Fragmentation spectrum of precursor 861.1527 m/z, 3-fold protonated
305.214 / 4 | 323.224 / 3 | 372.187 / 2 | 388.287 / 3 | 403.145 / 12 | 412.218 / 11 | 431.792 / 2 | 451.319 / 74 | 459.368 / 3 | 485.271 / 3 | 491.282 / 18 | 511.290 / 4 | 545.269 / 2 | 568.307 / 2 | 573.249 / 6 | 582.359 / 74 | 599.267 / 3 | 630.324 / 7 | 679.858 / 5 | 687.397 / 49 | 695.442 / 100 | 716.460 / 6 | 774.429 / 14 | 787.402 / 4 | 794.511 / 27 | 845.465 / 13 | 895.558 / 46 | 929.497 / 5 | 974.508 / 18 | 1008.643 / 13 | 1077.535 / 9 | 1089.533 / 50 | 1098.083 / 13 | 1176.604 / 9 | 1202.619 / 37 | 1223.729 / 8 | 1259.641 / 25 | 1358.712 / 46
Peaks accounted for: y1 +K[+304.2071] 451.319, y2 +M 582.359, y3 +L 695.442, y4 +V 794.511, y5 +T 895.558, y6 +L 1008.643, y9 +SGA 1223.729, b2 +[+304.2071]-GE 491.282, b4 +PV 687.397, b5 +S 774.429, b6 +A 845.465, b7 +E 974.508, b8 +D 1089.533, b9 +L 1202.619, b10 +G 1259.641, b11 +V 1358.712, internal SAED 403.145, internal PVSAED 599.267, whole tag 305.214
Match: [+304.2071]-GEPVSAEDLGVSGALTVLMK[+304.2071] (99%)
PTMs: a TMTpro tag on the N-terminus and a TMTpro tag on K20 | Error: +1.3 ppm | Bond coverage: 15 of 19 | Protein's organism: Homo sapiens

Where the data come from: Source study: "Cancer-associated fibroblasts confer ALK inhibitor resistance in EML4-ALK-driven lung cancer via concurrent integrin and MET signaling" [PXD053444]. Organism(s): Homo sapiens. Sample details: run type: fraction series; extract: whole proteome (no phospho-enrichment); tmt channels: vehicle (DMSO) or ALK inhibitor (AL1), monoculture or coculture with fibroblasts, 4 replicates each; fraction: 17. Digestion protease: trypsin. MS used: Q Exactive.